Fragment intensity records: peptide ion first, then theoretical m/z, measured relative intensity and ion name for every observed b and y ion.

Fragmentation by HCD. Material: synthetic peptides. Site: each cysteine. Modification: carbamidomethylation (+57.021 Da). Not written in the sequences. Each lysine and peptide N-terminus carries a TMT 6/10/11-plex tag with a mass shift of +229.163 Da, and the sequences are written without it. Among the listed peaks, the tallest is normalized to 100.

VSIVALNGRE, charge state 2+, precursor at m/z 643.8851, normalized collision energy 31
148.060	11 = y1
304.162	4 = y2
329.239	95 = b1
361.183	11 = y3
416.271	27 = b2
475.226	11 = y4
529.355	43 = b3
570.359	100 = b9^2
588.310	14 = y5
628.423	58 = b4
659.347	28 = y6
699.460	58 = b5
758.416	42 = y7
812.544	31 = b6
871.500	15 = y8
926.587	17 = b7
958.532	81 = y9
983.609	7 = b8

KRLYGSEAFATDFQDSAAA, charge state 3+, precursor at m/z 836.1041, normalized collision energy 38
161.092	13 = y2
232.129	2 = y3
294.218	1 = b1^2
372.268	2 = b2^2
510.342	2 = b4^2
582.369	3 = b6^2
587.428	4 = b1
646.890	33 = b7^2
682.409	48 = b8^2
755.943	53 = b9^2
791.461	33 = b10^2
841.985	12 = b11^2
899.499	100 = b12^2
973.033	8 = b13^2
1037.062	3 = b14^2
1094.576	3 = b15^2
1292.773	1 = b7
1363.810	1 = b8

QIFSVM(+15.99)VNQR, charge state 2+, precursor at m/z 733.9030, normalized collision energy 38
175.119	37 = y1
303.178	8 = y2
358.229	100 = b1
417.220	10 = y3
471.313	43 = b2
516.289	10 = y4
618.381	24 = b3
705.413	32 = b4
804.482	24 = b5
849.425	2 = y7
951.517	5 = b6

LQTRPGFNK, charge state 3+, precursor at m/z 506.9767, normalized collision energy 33
319.197	3 = y3^2
343.254	42 = b1
364.734	100 = b4^2
376.276	37 = y1
396.234	68 = y5^2
441.772	4 = b6^2
471.313	52 = b2
474.285	7 = y6^2
490.319	58 = y2
515.306	6 = b7^2
524.809	20 = y7^2
572.361	25 = b3
588.838	43 = y8^2
637.387	19 = y3
694.409	27 = y4
728.462	3 = b4
791.461	73 = y5

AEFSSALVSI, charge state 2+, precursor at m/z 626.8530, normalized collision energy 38
132.102	10 = y1
219.134	31 = y2
301.207	3 = b1
318.202	1 = y3
430.250	12 = b2
577.318	8 = b3
664.350	7 = b4
751.382	31 = b5
822.419	100 = b6
935.504	50 = b7
1034.572	4 = b8